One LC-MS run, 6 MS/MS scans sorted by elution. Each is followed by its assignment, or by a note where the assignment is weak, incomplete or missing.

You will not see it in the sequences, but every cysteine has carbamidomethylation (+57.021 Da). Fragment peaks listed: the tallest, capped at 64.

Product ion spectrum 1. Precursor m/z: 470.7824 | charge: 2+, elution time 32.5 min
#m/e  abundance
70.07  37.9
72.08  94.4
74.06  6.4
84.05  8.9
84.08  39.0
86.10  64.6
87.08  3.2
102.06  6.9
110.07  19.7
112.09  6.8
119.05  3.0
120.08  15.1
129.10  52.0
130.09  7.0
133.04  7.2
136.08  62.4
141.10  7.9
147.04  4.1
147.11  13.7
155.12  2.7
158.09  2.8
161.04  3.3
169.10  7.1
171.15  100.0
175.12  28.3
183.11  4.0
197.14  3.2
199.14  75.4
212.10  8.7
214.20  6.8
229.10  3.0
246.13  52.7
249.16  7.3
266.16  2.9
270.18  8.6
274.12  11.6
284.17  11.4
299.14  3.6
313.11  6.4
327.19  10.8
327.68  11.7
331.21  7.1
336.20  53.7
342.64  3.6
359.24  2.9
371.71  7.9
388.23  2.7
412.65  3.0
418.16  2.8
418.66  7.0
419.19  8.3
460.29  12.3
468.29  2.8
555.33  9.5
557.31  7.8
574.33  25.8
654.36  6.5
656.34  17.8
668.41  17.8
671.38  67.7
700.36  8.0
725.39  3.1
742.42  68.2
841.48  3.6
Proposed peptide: VVAPNTALR
Estimated confidence: very high
Close rivals: none in contention
Elemental formula: C41H73N13O12 | Calculated monoisotopic mass: 939.5502 Da | Order not fixed by the main ion series: A7-L8
Annotated peaks:
* 171.15 = a2
* 72.08 = imm V
* 199.14 = b2
* 742.42 = y7
* 671.38 = y6
* 86.10 = imm L/I
* 336.20 = y6^2
* 70.07 = imm P
* 175.12 = y1
* 574.33 = y5
* 460.29 = y4
* 327.68 = y6-NH3^2
* 327.19 = y6-H2O^2
* 212.10 = internal-PN
* 270.18 = b3
* 141.10 = internal-AP-CO
* 371.71 = y7^2
* 557.31 = y5-NH3
* 169.10 = internal-AP
* 112.09 = imm R-NH3
* 654.36 = y6-NH3
* 74.06 = imm T
* 841.48 = y8
* 725.39 = y7-NH3
* 359.24 = y3
* 158.09 = y1-NH3

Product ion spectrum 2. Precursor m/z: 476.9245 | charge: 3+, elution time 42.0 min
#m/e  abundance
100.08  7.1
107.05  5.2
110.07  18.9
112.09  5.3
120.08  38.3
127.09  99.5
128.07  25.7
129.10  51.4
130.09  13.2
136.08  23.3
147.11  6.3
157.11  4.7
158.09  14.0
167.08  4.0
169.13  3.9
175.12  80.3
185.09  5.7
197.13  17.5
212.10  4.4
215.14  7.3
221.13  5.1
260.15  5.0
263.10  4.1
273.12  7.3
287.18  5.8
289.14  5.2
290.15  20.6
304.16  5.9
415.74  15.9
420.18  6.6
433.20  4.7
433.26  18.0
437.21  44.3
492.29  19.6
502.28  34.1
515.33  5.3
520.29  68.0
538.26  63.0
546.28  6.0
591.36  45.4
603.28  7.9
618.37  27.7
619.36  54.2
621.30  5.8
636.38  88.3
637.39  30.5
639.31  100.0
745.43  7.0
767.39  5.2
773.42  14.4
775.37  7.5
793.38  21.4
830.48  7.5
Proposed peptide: unassigned

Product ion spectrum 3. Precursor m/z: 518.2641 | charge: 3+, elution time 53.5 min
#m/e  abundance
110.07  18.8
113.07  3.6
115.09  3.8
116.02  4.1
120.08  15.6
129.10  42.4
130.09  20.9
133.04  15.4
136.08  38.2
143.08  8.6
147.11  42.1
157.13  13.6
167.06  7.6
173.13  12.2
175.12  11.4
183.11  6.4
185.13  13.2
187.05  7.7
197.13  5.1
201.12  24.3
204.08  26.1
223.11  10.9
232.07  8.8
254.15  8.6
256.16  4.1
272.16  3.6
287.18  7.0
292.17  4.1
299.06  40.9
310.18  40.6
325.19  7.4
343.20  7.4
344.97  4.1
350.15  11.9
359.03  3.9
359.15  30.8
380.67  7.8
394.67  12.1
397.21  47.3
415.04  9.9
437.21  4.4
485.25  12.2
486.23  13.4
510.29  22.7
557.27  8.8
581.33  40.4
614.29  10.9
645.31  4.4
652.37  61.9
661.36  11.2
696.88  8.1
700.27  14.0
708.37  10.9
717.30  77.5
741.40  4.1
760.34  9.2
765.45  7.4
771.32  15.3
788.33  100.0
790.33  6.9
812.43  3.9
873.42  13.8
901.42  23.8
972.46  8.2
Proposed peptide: CAVRDDALAALSYK
Estimated confidence: very high
Close rivals: none in contention
Elemental formula: C66H109N19O22S | Calculated monoisotopic mass: 1551.7715 Da | Order not fixed by the main ion series: V3-D6
Annotated peaks:
* 788.33 = b7
* 717.30 = b6
* 652.37 = y6
* 397.21 = y3
* 129.10 = y1-H2O
* 147.11 = y1
* 310.18 = y2
* 581.33 = y5
* 136.08 = imm Y
* 359.15 = b6^2
* 204.08 = a2
* 201.12 = internal-LS
* 901.42 = b8
* 510.29 = y4
* 130.09 = y1-NH3
* 133.04 = a1
* 771.32 = b7-NH3
* 700.27 = b6-NH3
* 873.42 = a8
* 157.13 = internal-AL-CO
* 486.23 = internal-VRDD
* 185.13 = internal-AL
* 173.13 = internal-LS-CO
* 394.67 = b7^2
* 350.15 = b6-H2O^2
* 661.36 = y12^2
* 760.34 = a7
* 232.07 = b2
* 143.08 = internal-AA
* 254.15 = internal-ALS-H2O
* 972.46 = b9
* 696.88 = y13^2
* 343.20 = internal-AALS
* 765.45 = y7
* 183.11 = internal-LS-H2O
* 256.16 = internal-ALA
* 292.17 = y2-H2O
* 115.09 = internal-AA-CO
* 272.16 = internal-ALS

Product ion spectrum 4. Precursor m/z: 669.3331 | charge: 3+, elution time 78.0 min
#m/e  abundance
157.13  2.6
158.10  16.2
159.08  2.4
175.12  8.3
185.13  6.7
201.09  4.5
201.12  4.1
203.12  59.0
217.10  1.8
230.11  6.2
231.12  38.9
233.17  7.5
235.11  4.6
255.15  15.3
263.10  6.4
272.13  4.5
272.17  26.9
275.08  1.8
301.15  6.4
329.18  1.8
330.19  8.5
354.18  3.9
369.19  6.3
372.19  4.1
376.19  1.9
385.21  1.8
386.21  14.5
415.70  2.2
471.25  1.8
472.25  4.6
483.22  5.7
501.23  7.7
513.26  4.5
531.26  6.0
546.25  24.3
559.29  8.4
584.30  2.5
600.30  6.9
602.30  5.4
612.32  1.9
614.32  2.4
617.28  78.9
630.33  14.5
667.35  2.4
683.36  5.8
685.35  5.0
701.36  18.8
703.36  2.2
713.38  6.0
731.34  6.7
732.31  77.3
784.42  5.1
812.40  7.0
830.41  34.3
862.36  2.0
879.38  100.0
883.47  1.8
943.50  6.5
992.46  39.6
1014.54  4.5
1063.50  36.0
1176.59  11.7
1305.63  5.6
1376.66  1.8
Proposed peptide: MVVTGAAAEIALFDACNPR
Estimated confidence: very high
Close rivals: none in contention
Elemental formula: C86H140N24O27S2 | Calculated monoisotopic mass: 2004.9761 Da | Order not fixed by the main ion series: M1-V2, T4-A6
Annotated peaks:
* 879.38 = y7
* 617.28 = y5
* 732.31 = y6
* 203.12 = a2
* 992.46 = y8
* 231.12 = b2
* 1063.50 = y9
* 830.41 = b9
* 272.17 = y2
* 546.25 = y4
* 701.36 = b8
* 255.15 = y2-NH3
* 386.21 = y3
* 630.33 = b7
* 1176.59 = y10
* 330.19 = b3
* 559.29 = b6
* 175.12 = y1
* 812.40 = b9-H2O
* 185.13 = internal-IA
* 943.50 = b10
* 263.10 = internal-FD
* 301.15 = internal-TGAA
* 369.19 = y3-NH3
* 230.11 = internal-TGA
* 683.36 = b8-H2O
* 1305.63 = y11
* 235.11 = internal-FD-CO
* 1014.54 = b11
* 272.13 = internal-AAE
* 201.09 = internal-AE
* 201.12 = internal-VT
* 157.13 = internal-IA-CO
* 159.08 = internal-TG
* 862.36 = y7-NH3
* 376.19 = internal-LFD
* 612.32 = b7-H2O
* 275.08 = internal-CN
* 329.18 = internal-VTGA
* 1376.66 = y12
* 385.21 = internal-AAEI

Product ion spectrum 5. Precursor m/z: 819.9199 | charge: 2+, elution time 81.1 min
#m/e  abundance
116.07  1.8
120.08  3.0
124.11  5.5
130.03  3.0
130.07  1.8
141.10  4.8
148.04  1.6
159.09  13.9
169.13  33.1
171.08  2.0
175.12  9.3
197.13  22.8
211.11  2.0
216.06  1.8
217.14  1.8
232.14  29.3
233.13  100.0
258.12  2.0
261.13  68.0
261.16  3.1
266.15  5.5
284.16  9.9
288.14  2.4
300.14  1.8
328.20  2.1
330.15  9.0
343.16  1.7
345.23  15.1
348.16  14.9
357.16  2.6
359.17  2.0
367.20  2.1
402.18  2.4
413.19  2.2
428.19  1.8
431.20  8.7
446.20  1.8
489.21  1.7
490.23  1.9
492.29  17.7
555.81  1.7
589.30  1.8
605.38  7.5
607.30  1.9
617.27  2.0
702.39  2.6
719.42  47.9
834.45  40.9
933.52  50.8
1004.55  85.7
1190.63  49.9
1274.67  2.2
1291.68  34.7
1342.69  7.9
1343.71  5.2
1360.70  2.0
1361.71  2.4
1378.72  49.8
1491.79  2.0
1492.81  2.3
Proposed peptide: M[Oxidation]LSTWAVDNLFIGR
Estimated confidence: very high
Close rivals: none in contention
Elemental formula: C74H115N19O21S | Calculated monoisotopic mass: 1637.8236 Da | Order not fixed by the main ion series: none
Annotated peaks:
* 233.13 = a2
* 1004.55 = y9
* 261.13 = b2
* 933.52 = y8
* 1190.63 = y10
* 1378.72 = y12
* 719.42 = y6
* 834.45 = y7
* 1291.68 = y11
* 232.14 = y2
* 197.13 = b2-CH4SO
* 492.29 = y4
* 345.23 = y3
* 348.16 = b3
* 159.09 = imm W
* 284.16 = b3-CH4SO
* 175.12 = y1
* 330.15 = b3-H2O
* 431.20 = b4-H2O
* 605.38 = y5
* 261.16 = internal-LF
* 120.08 = imm F
* 702.39 = y6-NH3
* 1361.71 = y12-H2O M+1
* 288.14 = internal-TW
* 328.20 = y3-NH3
* 258.12 = internal-WA
* 1360.70 = y12-H2O
* 359.17 = internal-TWA
* 1491.79 = y13
* 490.23 = internal-DNLF
* 446.20 = internal-STWA
* 343.16 = internal-DNL

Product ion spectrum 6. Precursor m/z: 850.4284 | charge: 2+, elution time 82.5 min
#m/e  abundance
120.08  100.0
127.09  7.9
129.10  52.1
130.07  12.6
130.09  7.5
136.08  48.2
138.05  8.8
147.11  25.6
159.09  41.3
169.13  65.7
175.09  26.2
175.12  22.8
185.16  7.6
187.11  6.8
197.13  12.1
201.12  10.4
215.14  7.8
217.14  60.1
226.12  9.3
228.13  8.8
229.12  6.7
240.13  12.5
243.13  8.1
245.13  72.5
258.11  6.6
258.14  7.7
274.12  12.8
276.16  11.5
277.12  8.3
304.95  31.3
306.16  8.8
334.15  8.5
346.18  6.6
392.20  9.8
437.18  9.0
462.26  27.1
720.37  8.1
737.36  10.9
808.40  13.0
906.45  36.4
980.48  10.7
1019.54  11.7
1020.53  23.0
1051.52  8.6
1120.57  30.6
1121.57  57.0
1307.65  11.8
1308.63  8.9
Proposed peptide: unassigned

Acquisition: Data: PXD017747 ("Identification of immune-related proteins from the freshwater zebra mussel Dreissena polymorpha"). Sample: Dreissena polymorpha. Proteolytic enzyme: trypsin. Acquisition was done on Q Exactive HF.